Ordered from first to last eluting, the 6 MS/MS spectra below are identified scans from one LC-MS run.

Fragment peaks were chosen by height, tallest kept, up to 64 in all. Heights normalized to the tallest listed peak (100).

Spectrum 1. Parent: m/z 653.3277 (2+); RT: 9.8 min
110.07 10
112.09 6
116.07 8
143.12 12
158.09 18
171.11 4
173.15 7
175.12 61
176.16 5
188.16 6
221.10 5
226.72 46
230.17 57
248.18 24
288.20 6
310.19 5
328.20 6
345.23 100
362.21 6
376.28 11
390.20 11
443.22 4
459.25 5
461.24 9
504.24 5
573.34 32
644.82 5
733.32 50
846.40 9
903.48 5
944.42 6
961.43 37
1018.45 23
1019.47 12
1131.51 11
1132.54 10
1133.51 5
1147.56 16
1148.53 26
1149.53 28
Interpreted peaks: 112.09 (Imm-R-NH3), 143.12 (internal GI-CO), 158.09 (y1-NH3), 171.11 (internal GI), 175.12 (y1), 230.17 (cleaved tag), 288.20 (y2), 328.20 (y3-NH3), 345.23 (y3), 362.21 (a1), 390.20 (b1), 443.22 (y4-NH3), 504.24 (b2), 573.34 (y5), 644.82 (prec-NH3++), 733.32 (b4), 846.40 (b5), 944.42 (b6-NH3), 961.43 (b6), 1018.45 (b7), 1131.51 (b8)
Possible identities: {"[+229.1629]-C[+57.0215]NNDLDGIR": 0.99}
Share of listed intensity explained: 66%
Bonds covered: 7 of 8
Measured neutral mass: 1304.641 Da

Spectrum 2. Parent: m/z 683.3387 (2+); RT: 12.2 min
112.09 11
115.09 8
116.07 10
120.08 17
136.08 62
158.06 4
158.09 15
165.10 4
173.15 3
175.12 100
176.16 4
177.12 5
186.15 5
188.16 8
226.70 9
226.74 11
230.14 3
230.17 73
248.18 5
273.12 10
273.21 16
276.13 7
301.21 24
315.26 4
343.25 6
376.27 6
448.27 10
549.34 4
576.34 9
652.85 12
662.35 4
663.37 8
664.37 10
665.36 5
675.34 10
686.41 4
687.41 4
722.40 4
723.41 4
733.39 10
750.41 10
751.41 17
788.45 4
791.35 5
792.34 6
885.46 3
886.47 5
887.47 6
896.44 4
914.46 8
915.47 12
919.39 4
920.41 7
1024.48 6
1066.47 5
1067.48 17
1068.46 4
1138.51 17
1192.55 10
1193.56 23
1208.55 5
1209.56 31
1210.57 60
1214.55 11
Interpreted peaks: 112.09 (Imm-R-NH3), 120.08 (Imm-F), 136.08 (Imm-Y), 158.09 (y1-NH3), 175.12 (y1), 230.17 (cleaved tag), 273.12 (y2-NH3), 273.21 (a1), 301.21 (b1), 448.27 (b2), 576.34 (b3), 663.37 (b4), 722.40 (a5), 750.41 (b5), 896.44 (b6-NH3)
Possible identities: {"[+229.1629]-AFQSSYYDR": 0.99}
Share of listed intensity explained: 46%
Bonds covered: 6 of 8
Measured neutral mass: 1364.663 Da

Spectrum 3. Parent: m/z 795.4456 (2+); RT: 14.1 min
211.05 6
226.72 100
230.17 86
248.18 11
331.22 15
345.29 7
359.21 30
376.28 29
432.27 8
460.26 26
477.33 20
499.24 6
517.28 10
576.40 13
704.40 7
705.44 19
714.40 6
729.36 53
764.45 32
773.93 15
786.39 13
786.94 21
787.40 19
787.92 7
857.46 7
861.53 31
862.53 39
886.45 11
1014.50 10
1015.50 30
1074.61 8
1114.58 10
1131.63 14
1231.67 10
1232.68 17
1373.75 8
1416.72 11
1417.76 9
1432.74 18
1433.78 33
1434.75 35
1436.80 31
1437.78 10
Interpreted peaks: 230.17 (cleaved tag), 331.22 (a1), 359.21 (b1), 376.28 (y1), 432.27 (a2), 460.26 (b2), 477.33 (y2), 517.28 (b3), 576.40 (y3), 705.44 (y4), 729.36 (b5), 786.39 (b6), 786.94 (prec-NH3++), 861.53 (y6), 1014.50 (b8), 1231.67 (y10)
Possible identities: {"[+229.1629]-ETGPDGVEVTK[+229.1629]": 0.90}
Share of listed intensity explained: 44%
Bonds covered: 9 of 10
Measured neutral mass: 1588.877 Da

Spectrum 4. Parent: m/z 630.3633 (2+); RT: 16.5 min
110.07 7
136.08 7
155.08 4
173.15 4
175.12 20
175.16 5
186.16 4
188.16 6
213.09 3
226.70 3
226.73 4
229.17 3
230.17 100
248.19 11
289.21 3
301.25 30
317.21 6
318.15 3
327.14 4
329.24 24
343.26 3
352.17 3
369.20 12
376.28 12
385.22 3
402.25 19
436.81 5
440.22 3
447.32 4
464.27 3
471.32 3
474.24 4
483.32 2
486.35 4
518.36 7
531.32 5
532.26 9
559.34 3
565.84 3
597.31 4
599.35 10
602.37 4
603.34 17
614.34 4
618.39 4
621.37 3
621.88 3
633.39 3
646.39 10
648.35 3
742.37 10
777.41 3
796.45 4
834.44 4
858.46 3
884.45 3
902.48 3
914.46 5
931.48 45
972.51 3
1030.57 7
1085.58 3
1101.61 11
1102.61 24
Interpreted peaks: 136.08 (Imm-Y), 175.12 (y1), 230.17 (cleaved tag), 301.25 (a1), 318.15 (internal PGY), 327.14 (internal PDN), 329.24 (b1), 385.22 (y3-NH3), 402.25 (y3), 440.22 (internal PDNI), 483.32 (b3), 597.31 (y5-NH3), 614.34 (y5), 618.39 (a4), 646.39 (b4), 777.41 (y6), 834.44 (y7), 858.46 (b6), 914.46 (y8-NH3), 931.48 (y8), 972.51 (b7), 1085.58 (b8)
Possible identities: {"[+229.1629]-VPGYPDNIR": 0.99}
Share of listed intensity explained: 55%
Bonds covered: 7 of 8
Measured neutral mass: 1258.712 Da

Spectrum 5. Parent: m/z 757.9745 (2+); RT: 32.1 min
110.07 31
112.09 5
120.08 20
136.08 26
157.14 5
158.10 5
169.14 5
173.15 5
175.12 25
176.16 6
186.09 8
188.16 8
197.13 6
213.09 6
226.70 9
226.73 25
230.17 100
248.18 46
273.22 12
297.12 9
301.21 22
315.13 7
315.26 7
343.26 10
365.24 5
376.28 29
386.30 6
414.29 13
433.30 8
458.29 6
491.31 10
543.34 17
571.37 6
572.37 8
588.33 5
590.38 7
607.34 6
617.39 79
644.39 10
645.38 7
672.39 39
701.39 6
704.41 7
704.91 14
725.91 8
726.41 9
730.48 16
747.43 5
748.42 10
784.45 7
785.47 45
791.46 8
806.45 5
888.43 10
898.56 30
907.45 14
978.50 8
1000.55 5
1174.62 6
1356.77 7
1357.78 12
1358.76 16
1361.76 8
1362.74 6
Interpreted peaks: 230.17 (cleaved tag), 273.22 (a1), 301.21 (b1), 376.28 (y1), 386.30 (a2), 414.29 (b2), 433.30 (y2), 543.34 (b3), 617.39 (y4), 644.39 (a4), 672.39 (b4), 730.48 (y5), 785.47 (b5), 898.56 (b6)
Possible identities: {"[+229.1629]-AIEELIPSGK[+229.1629]": 0.99}
Share of listed intensity explained: 46%
Bonds covered: 8 of 9
Measured neutral mass: 1513.934 Da

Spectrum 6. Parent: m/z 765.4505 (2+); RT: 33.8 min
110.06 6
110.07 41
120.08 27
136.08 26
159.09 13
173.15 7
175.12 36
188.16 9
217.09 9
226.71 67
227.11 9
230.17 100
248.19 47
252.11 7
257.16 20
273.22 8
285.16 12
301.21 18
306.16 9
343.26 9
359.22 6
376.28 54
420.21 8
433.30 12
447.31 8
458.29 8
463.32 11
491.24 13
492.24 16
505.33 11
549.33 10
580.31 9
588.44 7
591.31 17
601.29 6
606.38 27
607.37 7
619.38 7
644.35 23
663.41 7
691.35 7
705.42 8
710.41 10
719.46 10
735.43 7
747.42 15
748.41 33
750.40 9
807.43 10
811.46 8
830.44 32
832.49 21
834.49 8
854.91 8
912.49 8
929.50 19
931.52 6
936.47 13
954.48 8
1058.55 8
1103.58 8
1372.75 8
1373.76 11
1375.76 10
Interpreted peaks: 120.08 (Imm-F), 230.17 (cleaved tag), 273.22 (a1), 301.21 (b1), 376.28 (y1), 463.32 (y2), 549.33 (b3), 834.49 (y5), 954.48 (b6)
Possible identities: {"[+229.1629]-AFTFEELSK[+229.1629]": 0.99}
Share of listed intensity explained: 24%
Bonds covered: 6 of 8
Measured neutral mass: 1528.886 Da
Likely also present: [+229.1629]-EVYEGEVTELSPEETESLTGGYGK[+229.1629] [z=4] - 433.30 (y2), 458.29 (b2), 710.41 (y5), 750.40 (b4), 807.43 (b5), 811.46 (y6), 936.47 (b6)

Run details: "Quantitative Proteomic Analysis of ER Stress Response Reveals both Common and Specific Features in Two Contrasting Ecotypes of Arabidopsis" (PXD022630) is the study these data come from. Sampled organism(s): Arabidopsis thaliana. Sample conditions: material: whole seedlings. For digestion, trypsin was used. Fragmentation was carried out by HCD, with Q Exactive as the instrument.